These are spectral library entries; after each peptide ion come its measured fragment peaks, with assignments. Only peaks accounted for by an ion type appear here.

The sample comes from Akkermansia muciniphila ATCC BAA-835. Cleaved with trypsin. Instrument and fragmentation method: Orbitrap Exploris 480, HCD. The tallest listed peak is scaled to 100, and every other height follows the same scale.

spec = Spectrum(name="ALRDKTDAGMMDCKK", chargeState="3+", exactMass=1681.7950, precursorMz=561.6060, ms2=[(129.102, 100, "y1-H2O+"), (812.346, 60, "y7+"), (400.717, 55, "b7++"), (624.283, 50, "y5+"), (147.113, 49, "y1+"), (653.298, 45, "b12++"), (800.427, 38, "b7+"), (555.935, 35, "p-NH3+++"), (378.217, 35, "y3+"), (130.086, 33, "y1-NH3+"), (883.382, 33, "y8+"), (584.352, 32, "b5+"), (555.604, 29, "p-H2O+++"), (436.235, 26, "b8++"), (755.318, 23, "y6+"), (493.245, 23, "y4+"), (343.204, 22, "b6++"), (232.112, 21, "int CK"), (769.355, 20, "b14++ isotope"), (768.856, 19, "b14++"), (104.053, 19, "imm M"), (391.709, 18, "b7-H2O++"), (530.265, 17, "b10++"), (456.252, 16, "b4+"), (157.133, 15, "a2+"), (998.413, 14, "y9+"), (928.486, 12, "b9+"), (464.745, 11, "b9++"), (521.260, 10, "b10-H2O++"), (871.462, 10, "b8+"), (685.400, 9, "b6+"), (455.740, 8, "b9-H2O++"), (667.392, 8, "b6-H2O+"), (275.207, 8, "y2+"), (782.417, 8, "b7-H2O+"), (442.196, 8, "y8++"), (704.806, 8, "b13++"), (341.230, 8, "b3+"), (334.198, 7, "b6-H2O++"), (185.129, 7, "b2+"), (427.230, 6, "b8-H2O++")])
Match confidence: 99%

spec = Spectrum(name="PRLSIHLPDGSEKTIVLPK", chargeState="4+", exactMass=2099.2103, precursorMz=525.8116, ms2=[(352.714, 100, "b6++"), (244.165, 66, "y2+"), (129.102, 63, "y1-H2O+"), (642.364, 62, "y12++"), (567.361, 51, "b5+"), (110.071, 44, "imm H"), (704.420, 37, "b6+"), (409.256, 36, "b7++"), (102.055, 30, "imm E"), (817.510, 29, "b7+"), (686.405, 23, "b6-H2O+"), (670.449, 20, "y6+"), (226.156, 14, "y2-H2O+"), (716.384, 13, "b13++ isotope"), (147.113, 12, "y1+"), (569.397, 11, "y5+"), (539.365, 11, "a5+"), (536.324, 11, "y10++"), (715.886, 11, "b13++"), (456.320, 10, "y4+"), (593.836, 9, "y11++")])
Match confidence: 99%

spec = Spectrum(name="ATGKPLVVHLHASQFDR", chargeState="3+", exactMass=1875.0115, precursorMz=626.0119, ms2=[(759.912, 100, "y13++"), (186.123, 41, "int GK"), (860.401, 36, "y7+"), (723.343, 22, "y6+"), (120.081, 19, "imm F"), (1110.544, 17, "y9+"), (110.071, 16, "imm H"), (973.485, 15, "y8+"), (430.703, 13, "y7++"), (852.474, 13, "y15++"), (652.305, 12, "y5+"), (175.119, 12, "y1+"), (101.071, 11, "imm Q"), (555.776, 11, "y9++"), (605.307, 11, "y10++"), (310.213, 10, "int PLV"), (654.842, 9, "y11++"), (452.274, 9, "b9++"), (711.383, 8, "y12++"), (546.343, 8, "int PLVVH"), (620.005, 8, "p-H2O+++"), (211.144, 7, "int PL"), (145.097, 7, "a2+"), (659.425, 7, "int PLVVHL"), (766.489, 6, "b8+"), (287.172, 6, "int TGK"), (1209.609, 6, "y10+"), (487.244, 5, "y8++"), (409.281, 5, "int PLVV"), (173.092, 5, "b2+"), (340.199, 4, "b4-H2O+"), (183.149, 4, "int PL-CO")])
Match confidence: 99%

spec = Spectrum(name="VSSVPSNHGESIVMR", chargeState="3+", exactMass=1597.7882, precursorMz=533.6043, ms2=[(613.800, 100, "y11++"), (791.408, 21, "y7+"), (159.113, 19, "a2+"), (256.129, 15, "b3-H2O+"), (1226.595, 13, "y11+"), (750.367, 12, "y14++"), (187.108, 11, "b2+"), (565.275, 9, "y10++"), (928.467, 9, "y8+"), (464.737, 7, "y8++"), (521.758, 7, "y9++"), (604.795, 7, "y11-H2O++"), (663.334, 6, "y12++"), (175.119, 5, "y1+"), (706.851, 5, "y13++"), (1129.543, 5, "y10+"), (110.071, 3, "imm H"), (734.387, 3, "y6+"), (169.097, 3, "b2-H2O+"), (436.193, 3, "int PSNH"), (299.135, 3, "int PSN"), (1042.511, 3, "y9+"), (405.227, 3, "y3+"), (355.197, 3, "b4-H2O+"), (556.763, 3, "y10-NH3++"), (274.140, 2, "b3+"), (741.857, 2, "y14-NH3++"), (556.269, 2, "y10-H2O++"), (741.362, 2, "y14-H2O++"), (281.125, 2, "int PSN-H2O"), (306.159, 2, "y2+"), (513.244, 2, "y9-NH3++"), (622.258, 1, "int PSNHGE"), (698.343, 1, "y13-NH3++"), (185.092, 1, "int PS"), (1209.573, 1, "y11-NH3+"), (175.071, 1, "int SS"), (518.316, 1, "y4+")])
Match confidence: 99%